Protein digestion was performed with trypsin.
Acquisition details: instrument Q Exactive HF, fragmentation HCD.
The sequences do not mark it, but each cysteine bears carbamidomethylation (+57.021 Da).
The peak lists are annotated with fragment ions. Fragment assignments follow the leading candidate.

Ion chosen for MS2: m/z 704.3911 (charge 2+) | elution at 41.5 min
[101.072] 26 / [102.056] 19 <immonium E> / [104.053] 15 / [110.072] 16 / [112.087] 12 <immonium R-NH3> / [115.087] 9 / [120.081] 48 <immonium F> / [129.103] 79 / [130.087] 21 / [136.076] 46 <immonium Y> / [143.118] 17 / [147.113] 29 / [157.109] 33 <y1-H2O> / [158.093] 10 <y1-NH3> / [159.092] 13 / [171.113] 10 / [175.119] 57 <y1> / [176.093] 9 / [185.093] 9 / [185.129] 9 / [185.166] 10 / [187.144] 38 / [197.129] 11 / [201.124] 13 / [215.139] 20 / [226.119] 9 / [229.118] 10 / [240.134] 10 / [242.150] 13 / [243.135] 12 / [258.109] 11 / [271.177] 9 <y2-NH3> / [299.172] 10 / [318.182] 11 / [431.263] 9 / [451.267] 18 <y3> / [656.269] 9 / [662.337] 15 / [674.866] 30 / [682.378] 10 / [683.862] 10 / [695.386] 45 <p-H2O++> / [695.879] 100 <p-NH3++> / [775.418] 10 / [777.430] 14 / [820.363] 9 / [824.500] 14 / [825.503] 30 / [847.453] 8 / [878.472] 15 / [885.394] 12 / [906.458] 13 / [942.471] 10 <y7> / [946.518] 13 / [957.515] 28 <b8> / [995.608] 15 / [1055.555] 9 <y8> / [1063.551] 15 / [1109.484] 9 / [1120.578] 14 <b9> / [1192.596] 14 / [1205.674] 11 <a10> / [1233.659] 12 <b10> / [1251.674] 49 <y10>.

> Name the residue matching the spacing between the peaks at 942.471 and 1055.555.
Measured gap 113.084 versus residue mass 113.084: a match to leucine or isoleucine (L/I).

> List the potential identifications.
RPVLFTNEYLR 0.99

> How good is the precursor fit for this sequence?
Calc. m/z 704.3908, error +0.4 ppm.

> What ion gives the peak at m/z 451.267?
m/z 451.267 = y3; the last 3 residues (YLR), charge 1+.

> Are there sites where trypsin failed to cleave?
Missed sites: 0.